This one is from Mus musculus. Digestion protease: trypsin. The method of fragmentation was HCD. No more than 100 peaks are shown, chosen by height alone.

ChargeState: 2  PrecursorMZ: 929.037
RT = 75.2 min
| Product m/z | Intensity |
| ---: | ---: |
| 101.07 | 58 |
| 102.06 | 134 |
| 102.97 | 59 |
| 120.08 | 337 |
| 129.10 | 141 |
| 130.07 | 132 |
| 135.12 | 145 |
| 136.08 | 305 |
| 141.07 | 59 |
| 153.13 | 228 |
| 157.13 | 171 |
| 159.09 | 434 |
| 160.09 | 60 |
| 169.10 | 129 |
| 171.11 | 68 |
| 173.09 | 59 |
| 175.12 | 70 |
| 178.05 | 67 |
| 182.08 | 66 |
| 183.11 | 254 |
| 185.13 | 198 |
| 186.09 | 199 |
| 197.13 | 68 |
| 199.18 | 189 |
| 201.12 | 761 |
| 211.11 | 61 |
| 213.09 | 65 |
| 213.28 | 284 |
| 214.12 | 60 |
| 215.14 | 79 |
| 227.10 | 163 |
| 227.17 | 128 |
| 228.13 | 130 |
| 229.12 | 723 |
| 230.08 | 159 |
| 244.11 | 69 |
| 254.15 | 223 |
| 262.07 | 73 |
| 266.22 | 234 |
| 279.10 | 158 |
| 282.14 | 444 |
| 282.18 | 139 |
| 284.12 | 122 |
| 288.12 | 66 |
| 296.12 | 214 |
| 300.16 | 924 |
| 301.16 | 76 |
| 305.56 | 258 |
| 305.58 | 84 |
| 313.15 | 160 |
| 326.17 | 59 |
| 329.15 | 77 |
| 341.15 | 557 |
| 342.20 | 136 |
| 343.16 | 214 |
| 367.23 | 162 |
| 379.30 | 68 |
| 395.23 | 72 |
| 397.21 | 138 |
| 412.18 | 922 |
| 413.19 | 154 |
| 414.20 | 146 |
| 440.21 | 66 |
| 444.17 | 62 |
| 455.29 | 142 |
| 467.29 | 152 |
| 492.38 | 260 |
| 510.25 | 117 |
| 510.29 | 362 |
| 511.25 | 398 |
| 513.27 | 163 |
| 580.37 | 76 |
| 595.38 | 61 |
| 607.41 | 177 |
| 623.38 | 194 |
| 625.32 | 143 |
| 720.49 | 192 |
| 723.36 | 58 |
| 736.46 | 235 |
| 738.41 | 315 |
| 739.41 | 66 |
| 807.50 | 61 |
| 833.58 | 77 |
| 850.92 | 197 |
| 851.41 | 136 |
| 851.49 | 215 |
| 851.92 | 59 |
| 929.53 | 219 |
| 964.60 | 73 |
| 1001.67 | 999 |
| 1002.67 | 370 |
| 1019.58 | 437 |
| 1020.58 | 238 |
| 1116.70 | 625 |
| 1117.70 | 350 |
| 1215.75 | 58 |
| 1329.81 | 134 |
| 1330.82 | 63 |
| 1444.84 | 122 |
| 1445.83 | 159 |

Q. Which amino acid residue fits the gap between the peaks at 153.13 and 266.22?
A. The peaks are 113.09 apart, matching leucine or isoleucine (L/I) with residue mass 113.08.

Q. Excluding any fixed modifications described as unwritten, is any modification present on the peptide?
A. Yes - a heavy SILAC label on K17.

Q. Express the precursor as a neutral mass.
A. 1856.059 Da [(m/z − 1.00728) × 2].

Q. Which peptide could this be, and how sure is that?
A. EVALDNVDPAILDLIIK[Label:13C(6)]
Est. probability: 99%

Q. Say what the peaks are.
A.
- a1, 102.06
- y1-H2O, 135.12
- y1, 153.13
- a2, 201.12
- b2-H2O, 211.11
- b2, 229.12
- y2, 266.22
- b3-H2O, 282.14
- internal PAI, 282.18
- internal DPA, 284.12
- b3, 300.16
- b3 13C, 301.16
- internal DNV, 329.15
- internal ILD, 342.20
- internal LDN, 343.16
- y3, 379.30
- b4-H2O, 395.23
- internal DPAI, 397.21
- internal ALDN, 414.20
- internal DNVD, 444.17
- internal ILDL, 455.29
- y4, 492.38
- b5-H2O, 510.25
- internal PAILD, 510.29
- y5, 607.41
- internal PAILDL, 623.38
- y6, 720.49
- b7-H2O, 723.36
- y7, 833.58
- y9, 1001.67
- y9 13C, 1002.67
- y10, 1116.70
- y10 13C, 1117.70
- y11, 1215.75
- y12, 1329.81
- y12 13C, 1330.82
- y13, 1444.84
- y13 13C, 1445.83

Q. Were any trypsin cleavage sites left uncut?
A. No.

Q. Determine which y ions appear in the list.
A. y1, y2, y3, y4, y5, y6, y7, y9, y10, y11, y12 and y13.